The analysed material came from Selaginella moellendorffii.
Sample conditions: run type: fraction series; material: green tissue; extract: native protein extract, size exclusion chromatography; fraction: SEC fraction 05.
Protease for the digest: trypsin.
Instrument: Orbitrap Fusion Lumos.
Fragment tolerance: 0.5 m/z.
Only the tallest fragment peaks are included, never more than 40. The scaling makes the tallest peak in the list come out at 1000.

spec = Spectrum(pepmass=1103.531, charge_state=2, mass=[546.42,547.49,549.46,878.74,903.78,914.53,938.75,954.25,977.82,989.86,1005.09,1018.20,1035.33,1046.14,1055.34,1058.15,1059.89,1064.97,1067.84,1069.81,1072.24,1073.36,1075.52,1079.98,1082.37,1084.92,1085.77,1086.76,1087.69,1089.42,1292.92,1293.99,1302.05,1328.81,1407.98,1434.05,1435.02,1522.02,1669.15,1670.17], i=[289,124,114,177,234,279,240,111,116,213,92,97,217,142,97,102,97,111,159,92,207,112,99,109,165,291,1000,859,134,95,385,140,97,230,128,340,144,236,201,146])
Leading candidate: DIATHFNDGEEVSLETLTSK [99%]
Modified residues: none
Molecular formula: C94H148N24O37
Bonds covered: 10 of 19
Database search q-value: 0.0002
Neutral mass: 2205.047 Da
Residues the ladder does not order: D1-I2, G9-E11, S13-E15, T16-K20
Peak identities: y5 549.46; y8 878.74; y16^2 903.78; b8 914.53; y17^2 954.25; y9 977.82; y18^2 989.86; y12 1292.92; y12+i 1293.99; b12 1328.81; y13 1407.98; y14 1522.02; y15 1669.15; y15+i 1670.17